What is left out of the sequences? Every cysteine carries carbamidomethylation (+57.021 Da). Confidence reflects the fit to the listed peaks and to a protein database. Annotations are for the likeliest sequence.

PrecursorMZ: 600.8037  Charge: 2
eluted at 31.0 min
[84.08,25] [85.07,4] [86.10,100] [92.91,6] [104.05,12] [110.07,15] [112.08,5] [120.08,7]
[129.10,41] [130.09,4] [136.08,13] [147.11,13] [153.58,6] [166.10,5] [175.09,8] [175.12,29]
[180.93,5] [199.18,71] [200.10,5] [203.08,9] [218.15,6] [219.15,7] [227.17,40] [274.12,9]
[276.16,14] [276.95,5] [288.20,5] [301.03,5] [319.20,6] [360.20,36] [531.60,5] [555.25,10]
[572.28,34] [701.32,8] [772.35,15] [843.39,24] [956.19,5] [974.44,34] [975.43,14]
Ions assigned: 175.12 y1 | 360.20 y3 | 572.28 y5 | 701.32 y6 | 772.35 y7 | 843.39 y8 | 974.44 y9 | 227.17 b2 | 555.25 y5-NH3 | 199.18 a2 | 175.09 MA-CO internal | 203.08 MA internal | 274.12 MAA internal | 86.10 imm(L/I) | 104.05 imm(M)
Assignment: IIMAAEPDGQR
How sure: 99%
Other possibilities: -
Modified residues: none | Elemental formula: C50H85N15O17S | Calculated mass: 1199.5969 Da | Precursor error: -3.3 ppm | Matched intensity: 66% | Cleavages seen: 7 of 10 | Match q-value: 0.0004 | Protein match: Putative 4'-phosphopantetheinyl transferase HetI (NITMOv2_2460, A0A0K2GD50) | Position in protein: 169-179 | Measured neutral mass: 1199.593 Da | Residues whose order the peaks leave open: P7-D8, G9-Q10

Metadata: The material is from Nitrospira moscoviensis. Conditions of this sample: run type: fraction series; strain: M-1; genome: NZ_CP011801.1; material: cells; medium: NOB mineral salts medium with nitrite; setting: membrane bioreactor, steady state; extract: soluble protein fraction, high pH reversed-phase fractionated; fraction: high pH fraction 3. Digestion enzyme: trypsin. The mass spectrometer was Q Exactive.